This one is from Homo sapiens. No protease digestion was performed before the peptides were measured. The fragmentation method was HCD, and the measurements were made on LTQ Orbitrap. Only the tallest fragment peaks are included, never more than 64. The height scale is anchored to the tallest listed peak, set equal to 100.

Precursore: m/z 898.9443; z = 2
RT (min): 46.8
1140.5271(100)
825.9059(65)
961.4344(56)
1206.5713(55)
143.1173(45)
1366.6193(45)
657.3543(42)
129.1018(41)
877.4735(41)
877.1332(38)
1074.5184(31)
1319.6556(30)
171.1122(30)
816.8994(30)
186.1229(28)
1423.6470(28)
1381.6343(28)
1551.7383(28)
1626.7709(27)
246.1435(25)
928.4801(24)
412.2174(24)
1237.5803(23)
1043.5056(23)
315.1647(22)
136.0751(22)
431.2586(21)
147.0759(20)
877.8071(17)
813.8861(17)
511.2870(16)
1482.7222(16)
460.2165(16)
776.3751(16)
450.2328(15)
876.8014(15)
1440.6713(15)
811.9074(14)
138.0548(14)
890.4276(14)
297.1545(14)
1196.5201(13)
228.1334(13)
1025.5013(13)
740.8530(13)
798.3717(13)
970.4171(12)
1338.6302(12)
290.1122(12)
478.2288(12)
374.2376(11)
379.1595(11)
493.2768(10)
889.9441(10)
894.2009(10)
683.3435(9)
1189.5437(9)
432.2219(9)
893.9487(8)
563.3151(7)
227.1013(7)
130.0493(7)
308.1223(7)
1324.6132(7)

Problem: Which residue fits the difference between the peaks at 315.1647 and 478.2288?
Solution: The separation is 163.0641, consistent with tyrosine (Y) at residue mass 163.0633.

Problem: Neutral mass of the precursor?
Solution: Neutral mass: 1795.874 Da; formula: (m/z − 1.00728) × 2.

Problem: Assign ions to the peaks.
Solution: y(1)-NH3 (130.0493) | immonium Y (136.0751) | a(2) (143.1173) | y(1) (147.0759) | b(2) (171.1122) | int. GK (186.1229) | int. PE (227.1013) | b(3) (228.1334) | y(2) (246.1435) | int. GSY-H2O (290.1122) | b(4)-H2O (297.1545) | int. GSY (308.1223) | b(4) (315.1647) | y(3) (374.2376) | int. PEGK (412.2174) | y(4) (431.2586) | a(5) (450.2328) | b(5)-H2O (460.2165) | b(5) (478.2288) | int. PEGKV (511.2870) | y(6) (657.3543) | b(14)(2+) (776.3751) | y(14)(2+) (813.8861) | b(15)-H2O(2+) (816.8994) | b(15)(2+) (825.9059) | precursor-H2O(2+) (889.9441) | precursor-NH3(2+) (890.4276) | y(8) (928.4801) | b(9) (1025.5013) | y(9) (1043.5056) | b(10) (1140.5271) | y(10)-NH3 (1189.5437) | y(10) (1206.5713) | b(11) (1237.5803) | y(11) (1319.6556) | a(12) (1338.6302) | b(12) (1366.6193) | b(13) (1423.6470) | y(12) (1482.7222) | b(14) (1551.7383) | y(14) (1626.7709)

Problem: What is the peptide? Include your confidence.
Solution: AVGSYIYDRDPEGKVQ (0.99)

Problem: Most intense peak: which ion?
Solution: The ion at m/z 1140.5271 is b(10), corresponding to the first 10 residues (AVGSYIYDRD), charge 1+.

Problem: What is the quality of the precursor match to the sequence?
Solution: The theoretical value, m/z 898.9443, yields a relative error of 0.0 ppm.

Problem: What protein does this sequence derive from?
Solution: Cysteine-rich protein 2 (CRIP2, P52943), residues 192 to 207.

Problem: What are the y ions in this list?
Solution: y1, y2, y3, y4, y6, y8, y9, y10, y11, y12 and y14.